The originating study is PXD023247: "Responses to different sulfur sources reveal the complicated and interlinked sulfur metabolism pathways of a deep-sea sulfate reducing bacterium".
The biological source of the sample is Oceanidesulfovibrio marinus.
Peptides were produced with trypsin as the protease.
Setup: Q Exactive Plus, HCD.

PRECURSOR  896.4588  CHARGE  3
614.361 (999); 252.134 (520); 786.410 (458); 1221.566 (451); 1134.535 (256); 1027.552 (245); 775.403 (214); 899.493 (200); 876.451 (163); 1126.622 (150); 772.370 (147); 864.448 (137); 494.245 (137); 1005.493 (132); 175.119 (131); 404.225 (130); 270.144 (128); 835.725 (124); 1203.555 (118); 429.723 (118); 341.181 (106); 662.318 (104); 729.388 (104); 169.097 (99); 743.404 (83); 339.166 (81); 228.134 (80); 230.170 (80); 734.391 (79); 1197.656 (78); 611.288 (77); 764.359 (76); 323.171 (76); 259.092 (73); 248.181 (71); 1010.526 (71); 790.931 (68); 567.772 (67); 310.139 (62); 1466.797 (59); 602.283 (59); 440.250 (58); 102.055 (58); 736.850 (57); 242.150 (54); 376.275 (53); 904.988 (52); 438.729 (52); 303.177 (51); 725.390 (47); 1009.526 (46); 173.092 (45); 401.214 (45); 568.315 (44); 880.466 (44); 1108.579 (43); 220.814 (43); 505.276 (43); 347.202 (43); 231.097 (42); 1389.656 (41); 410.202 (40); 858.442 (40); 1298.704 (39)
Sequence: [TMT6plex]-SSEELTEESPATAVQIGDPITQR [confident, 99%]
Mods: a TMT 6/10/11-plex tag on the N-terminus | Share of listed intensity explained: 74% | Bonds covered: 17 of 22 | Neutral mass: 2686.355 Da | Peptide ends: one end was not made by the enzyme | Order taken from the database: S1-E4, P10-A11, P19-I20
What each peak is: 102.055: Imm-E; 169.097: int PA; 173.092: int AT; 175.119: y1; 228.134: int VQ; 230.170: cleaved tag; 231.097: int TE; 242.150: int QI; 252.134: int PAT-H2O; 259.092: int EE; 270.144: int PAT; 303.177: y2; 341.181: int PATA; 404.225: y3; 440.250: int PITQ; 505.276: a3; 614.361: y5; 662.318: b4; 725.390: y14-NH3++; 729.388: y6; 775.403: b5; 786.410: y7; 858.442: b6-H2O; 876.451: b6; 899.493: y8; 1005.493: b7; 1010.526: y9-NH3; 1027.552: y9; 1126.622: y10; 1134.535: b8; 1197.656: y11; 1203.555: b9-H2O; 1221.566: b9; 1298.704: y12; 1389.656: b11; 1466.797: y14